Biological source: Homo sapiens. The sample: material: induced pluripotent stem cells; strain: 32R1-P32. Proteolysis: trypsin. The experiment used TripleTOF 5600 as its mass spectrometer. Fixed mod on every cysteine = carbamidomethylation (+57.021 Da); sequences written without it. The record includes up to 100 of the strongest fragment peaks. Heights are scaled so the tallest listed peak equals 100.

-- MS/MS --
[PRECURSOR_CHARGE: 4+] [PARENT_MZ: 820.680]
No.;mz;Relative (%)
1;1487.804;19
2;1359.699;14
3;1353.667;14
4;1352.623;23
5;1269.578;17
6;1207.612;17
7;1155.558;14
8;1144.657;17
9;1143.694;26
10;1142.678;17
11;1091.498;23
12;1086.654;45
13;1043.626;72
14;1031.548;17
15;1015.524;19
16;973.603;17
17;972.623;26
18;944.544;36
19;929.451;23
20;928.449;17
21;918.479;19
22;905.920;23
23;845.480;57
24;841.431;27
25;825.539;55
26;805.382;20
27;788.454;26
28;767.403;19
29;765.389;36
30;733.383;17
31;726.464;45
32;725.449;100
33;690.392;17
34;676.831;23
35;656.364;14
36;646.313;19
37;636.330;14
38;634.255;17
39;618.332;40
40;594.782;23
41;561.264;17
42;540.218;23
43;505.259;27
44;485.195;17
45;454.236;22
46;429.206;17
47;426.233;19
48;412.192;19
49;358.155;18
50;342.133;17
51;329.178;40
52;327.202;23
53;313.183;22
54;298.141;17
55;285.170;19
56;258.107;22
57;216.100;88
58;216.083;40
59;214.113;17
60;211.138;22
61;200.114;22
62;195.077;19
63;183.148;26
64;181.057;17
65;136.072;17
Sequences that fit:
1. TNLPLGPSIDTHGETFLSQEVVVNLLQETK, probability 90%
Calculated monoisotopic mass: 3278.7034 Da; Share of listed intensity explained: 22%; Cleavages seen: 8 of 29; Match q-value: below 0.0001; Neutral mass: 3278.691 Da; Stretches of unproven order: T1-N2, L5-E20, N24-L26, Q27-K30
Marked peaks:
mz,ion
505.259,y4
845.480,y7
944.544,y8
1043.626,y9
1142.678,y10
216.100,b2
329.178,b3
426.233,b4
327.202,internal-VNL